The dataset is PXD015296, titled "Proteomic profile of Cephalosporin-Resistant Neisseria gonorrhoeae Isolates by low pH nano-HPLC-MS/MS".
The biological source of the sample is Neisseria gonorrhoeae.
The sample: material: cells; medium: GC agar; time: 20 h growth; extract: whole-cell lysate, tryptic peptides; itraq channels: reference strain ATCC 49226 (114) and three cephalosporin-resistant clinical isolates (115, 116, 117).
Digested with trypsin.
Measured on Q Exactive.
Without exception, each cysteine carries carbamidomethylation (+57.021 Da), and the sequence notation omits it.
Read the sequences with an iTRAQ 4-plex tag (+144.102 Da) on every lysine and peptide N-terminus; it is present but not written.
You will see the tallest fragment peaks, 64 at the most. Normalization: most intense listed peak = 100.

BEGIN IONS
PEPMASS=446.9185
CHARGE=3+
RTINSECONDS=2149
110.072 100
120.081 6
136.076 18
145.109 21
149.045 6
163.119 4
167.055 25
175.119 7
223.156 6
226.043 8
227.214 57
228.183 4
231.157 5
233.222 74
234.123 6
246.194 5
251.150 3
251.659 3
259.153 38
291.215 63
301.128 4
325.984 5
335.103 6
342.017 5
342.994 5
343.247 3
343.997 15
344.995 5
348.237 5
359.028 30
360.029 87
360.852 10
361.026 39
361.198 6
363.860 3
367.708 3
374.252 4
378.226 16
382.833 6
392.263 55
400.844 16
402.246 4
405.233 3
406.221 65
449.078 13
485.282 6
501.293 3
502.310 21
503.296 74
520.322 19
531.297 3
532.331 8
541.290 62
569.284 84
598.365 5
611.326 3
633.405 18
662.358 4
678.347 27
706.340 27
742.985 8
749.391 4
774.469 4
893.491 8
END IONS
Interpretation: NFYHIQTK 0.99
Modifications: only the fixed ones
Calculated mass: 1337.7336 Da
Error: +0.1 ppm
Intensity explained: 58%
Bond coverage: 7 of 7
Protein match: Proline--tRNA ligase (proS, Q5F938)
Residues: 131-138
Organism: Neisseria gonorrhoeae
Observed mass: 1337.734 Da
Matched peaks:
Imm-H 110.072
Imm-F 120.081
Imm-Y 136.076
whole tag 145.109
int. HI-CO 223.156
a1 231.157
int. HI 251.150
y3-H2O 2+ 251.659
b1 259.153
y1 291.215
int. YH 301.128
y2-H2O 374.252
a2 378.226
y2 392.263
b2 406.221
y3-H2O 502.310
y3-NH3 503.296
y3 520.322
a3 541.290
b3 569.284
y4 633.405
a4 678.347
b4 706.340